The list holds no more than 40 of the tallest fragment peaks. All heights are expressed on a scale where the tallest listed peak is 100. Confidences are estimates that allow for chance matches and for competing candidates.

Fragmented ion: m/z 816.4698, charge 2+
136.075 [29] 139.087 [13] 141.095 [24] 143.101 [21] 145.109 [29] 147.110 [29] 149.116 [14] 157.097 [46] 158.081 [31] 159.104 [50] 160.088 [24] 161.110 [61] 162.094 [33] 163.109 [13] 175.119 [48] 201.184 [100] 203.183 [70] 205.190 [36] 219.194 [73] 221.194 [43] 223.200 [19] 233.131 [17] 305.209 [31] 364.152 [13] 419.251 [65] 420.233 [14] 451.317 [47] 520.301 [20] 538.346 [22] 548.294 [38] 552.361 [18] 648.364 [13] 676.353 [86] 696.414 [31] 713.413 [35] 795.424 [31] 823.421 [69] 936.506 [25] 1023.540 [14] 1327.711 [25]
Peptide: [+304.2054]-NEQFISASK[+304.2054] (prob. 0.99)
Elemental formula: C58[13C]14H118N18[15N]2O22; Calculated monoisotopic mass: 1630.9140 Da; Mass error: +6.8 ppm; Source protein: Serine protease 1 (PRSS1, P00760); Location: 84-92; Taxon: Bos taurus; Precursor neutral mass: 1630.925 Da; Cleavage: one end was not made by the enzyme; Residues whose order the peaks leave open: none
Peak labels: 305.209 = intact tag | 419.251 = b1 | 451.317 = y1 | 520.301 = a2 | 538.346 = y2 | 548.294 = b2 | 648.364 = a3 | 676.353 = b3 | 696.414 = y4 | 795.424 = a4 | 823.421 = b4 | 936.506 = b5 | 1023.540 = b6

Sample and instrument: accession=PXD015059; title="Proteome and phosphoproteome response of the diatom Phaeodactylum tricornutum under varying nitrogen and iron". The sample originates from Phaeodactylum tricornutum. Conditions of this sample: material: cells. Digested with trypsin. Instrument = LTQ Orbitrap Velos.